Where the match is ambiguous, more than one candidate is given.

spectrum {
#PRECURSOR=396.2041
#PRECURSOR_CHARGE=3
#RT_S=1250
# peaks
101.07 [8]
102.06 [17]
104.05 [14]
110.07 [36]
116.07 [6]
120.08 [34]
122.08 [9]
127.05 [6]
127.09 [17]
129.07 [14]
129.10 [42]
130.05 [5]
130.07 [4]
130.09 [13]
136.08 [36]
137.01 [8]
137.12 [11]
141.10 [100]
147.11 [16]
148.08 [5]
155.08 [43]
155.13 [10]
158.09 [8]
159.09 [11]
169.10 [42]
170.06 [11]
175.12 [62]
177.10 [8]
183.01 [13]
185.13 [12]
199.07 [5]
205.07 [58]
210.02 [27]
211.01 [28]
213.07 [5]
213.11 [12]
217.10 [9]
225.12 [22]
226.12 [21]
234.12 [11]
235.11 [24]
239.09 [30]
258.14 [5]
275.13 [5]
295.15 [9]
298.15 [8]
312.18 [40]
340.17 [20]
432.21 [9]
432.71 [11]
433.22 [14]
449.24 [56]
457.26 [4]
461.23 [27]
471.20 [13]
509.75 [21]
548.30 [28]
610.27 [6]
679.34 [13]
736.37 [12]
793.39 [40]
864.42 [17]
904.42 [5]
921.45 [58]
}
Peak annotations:
m/z 141.10: a2
m/z 175.12: y1
m/z 921.45: y9
m/z 449.24: y3
m/z 155.08: int(PG)
m/z 169.10: b2
m/z 793.39: y7
m/z 312.18: y2
m/z 110.07: immonium H
m/z 548.30: y4
m/z 461.23: y9^2
m/z 225.12: y3^2
m/z 226.12: int(APG)
m/z 509.75: y10^2
m/z 340.17: y5^2
m/z 864.42: y8
m/z 127.09: int(PG-CO)
m/z 129.07: int(GA)
m/z 433.22: b6-H2O
m/z 104.05: immonium M
m/z 679.34: y5
m/z 471.20: int(PGAGGM)
m/z 736.37: y6
m/z 432.71: y8^2
m/z 295.15: y2-NH3
m/z 432.21: y3-NH3
m/z 158.09: y1-NH3
m/z 101.07: int(GA-CO)
m/z 904.42: y9-NH3
Peptide: PAPGAGGMVHHR
Reliability: very high
Also possible: none close
Modified residues: none; Chemical formula: C50H79N19O13S; Calculated mass: 1185.5825 Da; Explained intensity: 60%; Stretches of unproven order: P1-A2

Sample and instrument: Derived from Homo sapiens. Recorded for this sample: material: breast tumour tissue (FFPE) spiked with super-SILAC mix. These are HCD spectra.